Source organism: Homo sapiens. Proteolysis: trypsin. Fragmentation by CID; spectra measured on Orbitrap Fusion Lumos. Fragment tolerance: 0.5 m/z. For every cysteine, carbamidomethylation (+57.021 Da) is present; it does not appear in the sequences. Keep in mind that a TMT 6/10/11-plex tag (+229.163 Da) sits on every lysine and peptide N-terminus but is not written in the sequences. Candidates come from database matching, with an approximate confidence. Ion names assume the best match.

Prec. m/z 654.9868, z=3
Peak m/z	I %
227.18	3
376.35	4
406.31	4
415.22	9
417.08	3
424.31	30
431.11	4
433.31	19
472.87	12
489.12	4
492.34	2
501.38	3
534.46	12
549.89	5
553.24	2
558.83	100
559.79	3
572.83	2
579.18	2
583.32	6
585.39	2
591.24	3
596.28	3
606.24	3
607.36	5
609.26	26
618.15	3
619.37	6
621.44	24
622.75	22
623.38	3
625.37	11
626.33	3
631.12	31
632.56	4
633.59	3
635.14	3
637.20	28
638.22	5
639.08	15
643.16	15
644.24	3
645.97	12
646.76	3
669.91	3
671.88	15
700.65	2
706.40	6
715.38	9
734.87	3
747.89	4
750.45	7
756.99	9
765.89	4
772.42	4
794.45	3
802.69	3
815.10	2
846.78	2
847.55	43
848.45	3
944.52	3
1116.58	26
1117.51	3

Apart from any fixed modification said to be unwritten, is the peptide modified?
Negative.

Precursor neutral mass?
Result 1961.939 Da; calc: (m/z − 1.00728) × 3.

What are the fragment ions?
y1 = 376.35, y2 = 433.31, y3 = 534.46, y4 = 621.44, y5 = 750.45, y6 = 847.55, y6++ = 424.31, y10++ = 596.28, y11++ = 669.91, b3 = 625.37, b4 = 772.42, b5++ = 415.22, b6 = 944.52, b8 = 1116.58, b8++ = 558.83, b10++ = 671.88, b11++ = 715.38, b12++ = 765.89, b12-H2O++ = 756.99, b6++ or y7-H2O++ = 472.87, b3 M+1 = 626.33, y6 M+1 = 848.45, b8 M+1 = 1117.51

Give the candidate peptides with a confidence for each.
EEHFGDGDPESTGK (99%)